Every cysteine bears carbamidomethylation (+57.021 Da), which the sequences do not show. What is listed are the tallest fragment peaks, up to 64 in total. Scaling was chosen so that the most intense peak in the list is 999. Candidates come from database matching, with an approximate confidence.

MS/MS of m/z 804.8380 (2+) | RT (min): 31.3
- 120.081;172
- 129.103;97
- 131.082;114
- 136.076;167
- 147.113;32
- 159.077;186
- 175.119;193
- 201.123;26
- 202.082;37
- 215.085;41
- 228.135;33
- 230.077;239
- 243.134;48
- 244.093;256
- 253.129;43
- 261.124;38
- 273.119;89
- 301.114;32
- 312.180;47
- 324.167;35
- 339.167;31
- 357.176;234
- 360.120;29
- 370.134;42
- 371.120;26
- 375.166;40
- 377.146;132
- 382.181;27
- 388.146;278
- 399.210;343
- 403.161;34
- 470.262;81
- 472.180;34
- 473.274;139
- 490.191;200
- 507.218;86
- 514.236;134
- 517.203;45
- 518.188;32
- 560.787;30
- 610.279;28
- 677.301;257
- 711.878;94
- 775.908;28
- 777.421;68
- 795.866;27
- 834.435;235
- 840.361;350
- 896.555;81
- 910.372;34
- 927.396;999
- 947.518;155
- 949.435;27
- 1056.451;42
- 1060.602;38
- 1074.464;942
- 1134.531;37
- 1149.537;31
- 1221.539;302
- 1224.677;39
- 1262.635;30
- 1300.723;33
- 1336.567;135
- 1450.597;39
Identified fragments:
120.08  Imm-F
131.08  a2
136.08  Imm-Y
159.08  b2
175.12  y1
202.08  internal-ND-CO
230.08  internal-ND
273.12  b3
301.11  internal-AND
312.18  y2
370.13  b4-H2O
371.12  b4-NH3
377.15  internal-NDF
382.18  y3-NH3
388.15  b4
399.21  y3
514.24  y4
517.20  b5-H2O
518.19  b5-NH3
677.30  y5
840.36  y6
910.37  y7-NH3
927.40  y7
1056.45  y8-H2O
1074.46  y8
1221.54  y9
1336.57  y10
1450.60  y11
Suggested sequence: SANDFFSYYDSHR
Match confidence: 0.99
Molecular formula: C72H93N19O24; Backbone bonds with an ion: 11 of 12; Protein: Nuclear pore complex protein Nup205 (NUP205, Q92621); Residues: 1822-1834; Protein's organism: Homo sapiens; Precursor neutral mass: 1607.661 Da; Order taken from the database: S1-A2

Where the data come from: Source species: Homo sapiens. Conditions of this sample: run type: fraction series; strain: MHCC97H; material: cells; health: hepatocellular carcinoma; method: Q Exactive, data-dependent LC-MS/MS; fraction: fraction 5. Fragmentation was carried out by HCD.